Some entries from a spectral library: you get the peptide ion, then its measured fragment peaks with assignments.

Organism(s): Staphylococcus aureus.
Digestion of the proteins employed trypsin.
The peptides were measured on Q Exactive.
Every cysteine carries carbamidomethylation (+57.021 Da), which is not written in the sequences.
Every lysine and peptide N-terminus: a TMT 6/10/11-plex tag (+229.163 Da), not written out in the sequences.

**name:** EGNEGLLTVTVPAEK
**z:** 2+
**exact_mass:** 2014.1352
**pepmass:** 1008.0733
# Mass | rel_int | Annotation
110.072 | 0.05 | 
169.097 | 0.02 | internal PA
173.149 | 0.02 | 
188.159 | 0.01 | 
227.102 | 0.01 | 
230.170 | 0.35 | cleaved tag
248.180 | 0.02 | 
284.160 | 0.02 | 
298.139 | 0.02 | internal PAE
331.218 | 0.03 | a1+
359.212 | 0.09 | b1+
376.275 | 0.25 | y1+
416.235 | 0.03 | b2+
473.328 | 0.05 | 
502.282 | 0.02 | a3+
505.318 | 0.08 | y2+
513.277 | 0.02 | 
522.279 | 0.01 | 
528.335 | 0.02 | 
530.277 | 0.07 | b3+
576.355 | 0.03 | y3+
631.324 | 0.08 | a4+
655.397 | 0.01 | y4-H2O+
659.319 | 0.14 | b4+
672.405 | 0.03 | 
673.407 | 1.00 | y4+
687.406 | 0.03 | 
694.235 | 0.01 | 
712.246 | 0.03 | 
716.340 | 0.15 | b5+
772.476 | 0.13 | y5+
783.398 | 0.01 | 
801.429 | 0.11 | a6+
829.424 | 0.27 | b6+
873.523 | 0.18 | y6+
914.513 | 0.03 | a7+
942.508 | 0.26 | b7+
966.985 | 0.03 | 
972.591 | 0.10 | y7+
975.991 | 0.05 | 
986.062 | 0.04 | 
1015.562 | 0.02 | a8+
1025.546 | 0.08 | b8-H2O+
1043.555 | 0.19 | b8+
1073.640 | 0.11 | y8+
1098.599 | 0.02 | 
1114.631 | 0.03 | a9+
1124.614 | 0.08 | b9-H2O+
1142.624 | 0.13 | b9+
1186.724 | 0.07 | y9+
1199.650 | 0.05 | 
1208.544 | 0.02 | 
1225.661 | 0.15 | b10-H2O+
1239.736 | 0.02 | 
1243.672 | 0.20 | b10+
1298.723 | 0.02 | 
1314.743 | 0.03 | a11+
1324.730 | 0.16 | b11-H2O+
1342.743 | 0.14 | b11+
1356.832 | 0.04 | y11+
1639.879 | 0.03 | b14+
1656.925 | 0.02 | y14+
1857.013 | 0.04 | 
1997.131 | 0.10 | 
Posterior probability: 99%

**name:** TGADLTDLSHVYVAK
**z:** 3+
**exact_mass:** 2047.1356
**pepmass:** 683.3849
# Mass | rel_int | Annotation
110.071 | 1.00 | imm. H
136.075 | 0.02 | imm. Y
179.092 | 0.03 | 
197.103 | 0.07 | internal SH-CO
201.123 | 0.02 | internal LS
207.087 | 0.02 | internal SH-H2O
209.139 | 0.09 | internal HV-CO
217.081 | 0.02 | internal TD
225.098 | 0.07 | internal SH
230.170 | 0.16 | cleaved tag
235.144 | 0.02 | 
237.134 | 0.08 | internal HV
298.139 | 0.02 | 
320.171 | 0.01 | internal LSH-H2O
324.166 | 0.04 | internal SHV
331.217 | 0.03 | b1+
338.182 | 0.03 | internal LSH
376.275 | 0.21 | y1+
382.187 | 0.02 | 
388.238 | 0.01 | b2+
400.197 | 0.02 | internal HVY
446.309 | 0.02 | 
447.312 | 0.43 | y2+
459.275 | 0.04 | b3+
487.229 | 0.01 | internal SHVY
525.270 | 0.02 | 
545.377 | 0.01 | 
546.380 | 0.30 | y3+
573.300 | 0.01 | 
574.302 | 0.33 | b4+
687.386 | 0.16 | b5+
708.441 | 0.03 | 
709.443 | 0.87 | y4+
770.423 | 0.09 | b6-H2O+
788.434 | 0.12 | b6+
805.460 | 0.01 | 
807.509 | 0.01 | 
808.511 | 0.31 | y5+
831.476 | 0.01 | 
885.450 | 0.06 | b7-H2O+
902.458 | 0.02 | 
903.460 | 0.60 | b7+
945.572 | 0.07 | y6+
988.550 | 0.02 | a8+
1016.544 | 0.20 | b8+
1032.602 | 0.04 | y7+
1059.587 | 0.01 | 
1067.556 | 0.02 | 
1073.565 | 0.02 | 
1075.582 | 0.05 | a9+
1085.566 | 0.30 | b9-H2O+
1102.576 | 0.01 | 
1103.576 | 0.43 | b9+
1194.630 | 0.03 | 
1204.616 | 0.01 | 
1212.640 | 0.09 | a10+
1222.624 | 0.17 | b10-H2O+
1240.634 | 0.16 | b10+
1311.708 | 0.03 | a11+
1339.703 | 0.08 | b11+
1502.766 | 0.03 | b12+
1891.016 | 0.01 | 
Posterior probability: 99%

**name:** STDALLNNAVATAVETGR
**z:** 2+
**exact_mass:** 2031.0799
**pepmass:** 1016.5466
# Mass | rel_int | Annotation
110.072 | 0.07 | 
112.087 | 0.04 | imm. R-NH3
136.076 | 0.08 | 
158.092 | 0.07 | y1-NH3+
173.092 | 0.04 | internal AT
173.150 | 0.06 | 
175.119 | 0.20 | y1+
176.160 | 0.08 | 
188.159 | 0.05 | 
215.114 | 0.04 | y2-NH3+
230.170 | 0.71 | cleaved tag
230.448 | 0.06 | 
232.140 | 0.06 | y2+
248.180 | 0.11 | 
285.144 | 0.05 | 
289.207 | 0.08 | a1+
317.202 | 0.20 | b1+
333.188 | 0.25 | y3+
376.275 | 0.25 | 
390.255 | 0.05 | a2+
418.250 | 0.09 | b2+
444.266 | 0.08 | 
462.231 | 0.10 | y4+
488.226 | 0.05 | 
489.359 | 0.11 | 
513.333 | 0.04 | 
533.277 | 1.00 | b3+
561.297 | 0.06 | y5+
576.319 | 0.05 | a4+
604.314 | 0.47 | b4+
632.336 | 0.04 | y6+
689.404 | 0.12 | a5+
717.398 | 0.47 | b5+
733.382 | 0.09 | y7+
804.418 | 0.14 | y8+
830.483 | 0.21 | b6+
903.487 | 0.09 | y9+
944.526 | 0.07 | b7+
974.526 | 0.09 | y10+
995.035 | 0.18 | 
1008.042 | 0.19 | precursor-NH3++
1008.534 | 0.46 | 
1058.568 | 0.20 | b8+
1088.568 | 0.13 | y11+
1129.600 | 0.32 | b9+
1186.593 | 0.04 | 
1202.611 | 0.20 | y12+
1228.676 | 0.13 | b10+
1300.714 | 0.07 | 
1315.693 | 0.18 | y13+
1428.789 | 0.09 | y14+
1429.781 | 0.18 | 
1482.805 | 0.04 | 
1499.815 | 0.25 | y15+
1500.819 | 0.55 | 
1524.743 | 0.08 | 
1615.840 | 0.10 | 
1700.902 | 0.04 | 
1716.897 | 0.15 | 
1803.931 | 0.10 | 
1857.924 | 0.05 | 
1860.938 | 0.06 | 
1874.965 | 0.22 | 
1997.058 | 0.05 | 
Posterior probability: 99%

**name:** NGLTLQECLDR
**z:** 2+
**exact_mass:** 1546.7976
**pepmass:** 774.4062
# Mass | rel_int | Annotation
101.071 | 0.06 | imm. Q
102.055 | 0.05 | imm. E
110.072 | 0.17 | 
112.087 | 0.11 | imm. R-NH3
116.071 | 0.06 | 
133.043 | 0.09 | imm. C(cam)
158.093 | 0.13 | y1-NH3+
173.150 | 0.06 | 
175.119 | 1.00 | y1+
188.160 | 0.06 | 
230.170 | 0.90 | cleaved tag
246.127 | 0.05 | 
248.181 | 0.11 | 
258.108 | 0.05 | internal QE
259.140 | 0.05 | 
273.119 | 0.09 | y2-NH3+
273.212 | 0.10 | 
276.167 | 0.59 | 
290.146 | 0.05 | y2+
315.259 | 0.11 | 
316.218 | 0.09 | a1+
343.254 | 0.15 | 
344.213 | 0.23 | b1+
355.723 | 0.06 | 
376.276 | 0.11 | 
386.203 | 0.05 | y3-NH3+
401.235 | 0.22 | b2+
403.230 | 0.05 | y3+
456.338 | 0.07 | 
486.324 | 0.14 | a3+
514.319 | 0.27 | b3+
546.234 | 0.06 | y4-NH3+
563.261 | 0.20 | y4+
585.381 | 0.06 | 
597.355 | 0.07 | b4-H2O+
615.366 | 0.38 | b4+
675.372 | 0.08 | 
692.304 | 0.06 | y5+
700.457 | 0.05 | a5+
710.441 | 0.06 | b5-H2O+
714.424 | 0.07 | 
728.451 | 0.28 | b5+
728.900 | 0.08 | 
752.394 | 0.06 | 
765.401 | 0.16 | precursor-H2O++
820.359 | 0.09 | y6+
828.514 | 0.05 | a6+
856.509 | 0.25 | b6+
899.503 | 0.07 | 
933.445 | 0.12 | y7+
985.551 | 0.24 | b7+
1034.494 | 0.21 | y8+
1117.586 | 0.05 | a8+
1145.581 | 0.09 | b8+
1147.577 | 0.07 | y9+
1204.596 | 0.27 | y10+
1272.673 | 0.10 | 
1301.607 | 0.05 | 
1318.644 | 0.18 | 
1334.722 | 0.10 | 
1372.653 | 0.08 | 
1373.686 | 0.25 | b10+
1389.679 | 0.40 | 
1530.779 | 0.34 | 
Posterior probability: 99%